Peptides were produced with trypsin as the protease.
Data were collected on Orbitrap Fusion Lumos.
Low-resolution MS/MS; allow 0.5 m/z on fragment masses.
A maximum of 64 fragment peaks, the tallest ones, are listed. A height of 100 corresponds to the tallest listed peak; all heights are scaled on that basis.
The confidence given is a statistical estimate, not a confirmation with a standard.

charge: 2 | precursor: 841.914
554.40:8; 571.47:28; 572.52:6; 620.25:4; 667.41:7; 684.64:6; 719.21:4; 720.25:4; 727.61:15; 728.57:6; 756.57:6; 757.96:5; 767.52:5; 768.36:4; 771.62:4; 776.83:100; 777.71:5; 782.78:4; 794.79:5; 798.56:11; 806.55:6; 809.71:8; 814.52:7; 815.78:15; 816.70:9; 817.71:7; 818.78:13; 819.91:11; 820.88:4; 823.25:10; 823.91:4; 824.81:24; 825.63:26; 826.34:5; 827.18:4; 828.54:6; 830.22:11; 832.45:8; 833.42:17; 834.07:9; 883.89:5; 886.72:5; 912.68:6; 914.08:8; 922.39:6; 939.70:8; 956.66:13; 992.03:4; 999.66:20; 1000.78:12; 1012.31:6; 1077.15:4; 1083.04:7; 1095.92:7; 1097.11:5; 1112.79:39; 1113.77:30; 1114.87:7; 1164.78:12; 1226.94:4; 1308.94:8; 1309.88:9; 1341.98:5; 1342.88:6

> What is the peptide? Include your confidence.
GNAVDNLSNARPVQNN - very high

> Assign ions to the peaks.
- 571.47: b(6) or y(5)
- 667.41: b(7)-NH3
- 684.64: b(7)
- 727.61: y(6)
- 728.57: y(6) 13C
- 756.57: y(14)++
- 771.62: b(8)
- 798.56: y(7)
- 912.68: y(8)
- 939.70: b(10)-NH3
- 956.66: b(10)
- 999.66: y(9)
- 1000.78: y(9) 13C
- 1112.79: y(10)
- 1113.77: y(10) 13C
- 1226.94: y(11)
- 1308.94: b(13)
- 1341.98: y(12)

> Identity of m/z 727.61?
The identity of the m/z 727.61 peak is y(6): the last 6 residues (RPVQNN), charge 1+.

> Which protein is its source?
acetyl-CoA C-acyltransferase (SELMODRAFT_450889, D8QWD7), residues 439 to 454; number of other genes with the same peptide: 1.

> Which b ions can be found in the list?
b7, b8, b10 and b13.